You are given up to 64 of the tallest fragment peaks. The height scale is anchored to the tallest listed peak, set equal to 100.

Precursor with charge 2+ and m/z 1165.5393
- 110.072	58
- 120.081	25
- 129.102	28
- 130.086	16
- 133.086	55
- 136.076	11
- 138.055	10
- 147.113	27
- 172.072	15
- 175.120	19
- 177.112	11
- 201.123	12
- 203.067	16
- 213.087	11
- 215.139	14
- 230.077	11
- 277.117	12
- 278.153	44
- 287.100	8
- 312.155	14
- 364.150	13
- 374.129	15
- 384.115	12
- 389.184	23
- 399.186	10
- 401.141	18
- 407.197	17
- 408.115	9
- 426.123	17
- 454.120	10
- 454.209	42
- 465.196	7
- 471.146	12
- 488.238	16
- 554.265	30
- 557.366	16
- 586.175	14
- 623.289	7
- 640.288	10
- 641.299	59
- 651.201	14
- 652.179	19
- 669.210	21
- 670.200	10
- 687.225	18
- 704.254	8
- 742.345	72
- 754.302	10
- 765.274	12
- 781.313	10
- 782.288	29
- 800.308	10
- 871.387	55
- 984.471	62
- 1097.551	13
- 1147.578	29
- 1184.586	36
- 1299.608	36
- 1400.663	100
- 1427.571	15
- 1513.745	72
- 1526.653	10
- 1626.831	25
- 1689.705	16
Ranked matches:
1. SDNGNDTLLTDSILETSFEMK (prob. 99%)
Mods: none; Theoretical neutral mass: 2329.0631 Da; Precursor mass error: +0.4 ppm; Explained intensity: 64%; Backbone bonds with an ion: 16 of 20; Order taken from the database: S1-D2, N3-G4, N5-T7
Explained peaks:
ion	m/z
y1	147.113
y2	278.153
y3	407.197
y4	554.265
y5	641.299
y6	742.345
y7	871.387
y8	984.471
y9	1097.551
y10	1184.586
y11	1299.608
y12	1400.663
y13	1513.745
y14	1626.831
b2	203.067
b4	374.129
b7	704.254
y1-H2O	129.102
y1-NH3	130.086
y3-H2O	389.184
y5-H2O	623.289
b5-NH3	471.146
b6-NH3	586.175
b7-NH3	687.225
b8-NH3	800.308
int(NG)	172.072
int(SI)	201.123
int(TL)	215.139
int(DN)	230.077
int(FE)	277.117
int(DNG)	287.100
int(SFE)	364.150
int(DNGN)	401.141
int(ETSF)	465.196
Imm-F	120.081

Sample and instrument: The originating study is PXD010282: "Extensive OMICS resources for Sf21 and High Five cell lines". Organisms in this study: Spodoptera frugiperda and Trichoplusia ni. Conditions of this sample: strain: Sf21; material: cells; extract: tryptic peptides, high pH reversed-phase prefractionated; method: MaxQuant Andromeda peak list, HCD FTMS. The digestion used trypsin. Processing: isotope clusters collapsed and converted to charge 1; other peaks left as measured.